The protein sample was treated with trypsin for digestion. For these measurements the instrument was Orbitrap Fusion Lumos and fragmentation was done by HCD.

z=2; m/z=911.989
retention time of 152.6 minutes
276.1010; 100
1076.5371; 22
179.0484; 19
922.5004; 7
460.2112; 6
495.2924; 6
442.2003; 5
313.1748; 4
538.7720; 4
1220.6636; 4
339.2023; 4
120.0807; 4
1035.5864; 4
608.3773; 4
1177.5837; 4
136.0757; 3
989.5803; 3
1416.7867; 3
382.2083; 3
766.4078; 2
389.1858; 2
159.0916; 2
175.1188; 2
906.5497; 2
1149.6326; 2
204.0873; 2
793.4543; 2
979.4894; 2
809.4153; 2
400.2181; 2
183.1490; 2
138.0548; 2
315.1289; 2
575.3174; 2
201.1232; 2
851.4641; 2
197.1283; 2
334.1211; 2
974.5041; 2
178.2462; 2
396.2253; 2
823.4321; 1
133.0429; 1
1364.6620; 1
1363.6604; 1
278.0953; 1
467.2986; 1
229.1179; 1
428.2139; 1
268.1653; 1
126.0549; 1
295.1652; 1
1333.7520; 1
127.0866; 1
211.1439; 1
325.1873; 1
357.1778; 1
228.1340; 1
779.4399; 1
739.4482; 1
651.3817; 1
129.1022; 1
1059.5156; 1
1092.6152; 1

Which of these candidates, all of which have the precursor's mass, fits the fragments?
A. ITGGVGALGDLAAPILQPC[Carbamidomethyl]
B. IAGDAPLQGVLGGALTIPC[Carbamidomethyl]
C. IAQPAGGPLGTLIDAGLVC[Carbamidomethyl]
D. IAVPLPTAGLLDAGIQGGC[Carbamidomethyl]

B fits best. The number of matched b and y ions is 2 for A, 13 for B, 1 for C and 1 for D.

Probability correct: 99%
What each peak is: 133.0429 -> imm. C(cam), 179.0484 -> y1, 183.1490 -> internal PL-CO, 211.1439 -> internal PL, 228.1340 -> internal LGG, 276.1010 -> y2, 315.1289 -> internal AGDA, 339.2023 -> internal PLQ, 357.1778 -> b4, 389.1858 -> y3, 396.2253 -> internal PLQG, 400.2181 -> a5, 428.2139 -> b5, 495.2924 -> internal PLQGV, 608.3773 -> internal PLQGVL, 766.4078 -> b8, 823.4321 -> b9, 922.5004 -> b10, 1035.5864 -> b11, 1092.6152 -> b12, 1149.6326 -> b13, 1220.6636 -> b14, 1333.7520 -> b15, 1416.7867 -> b16-H2O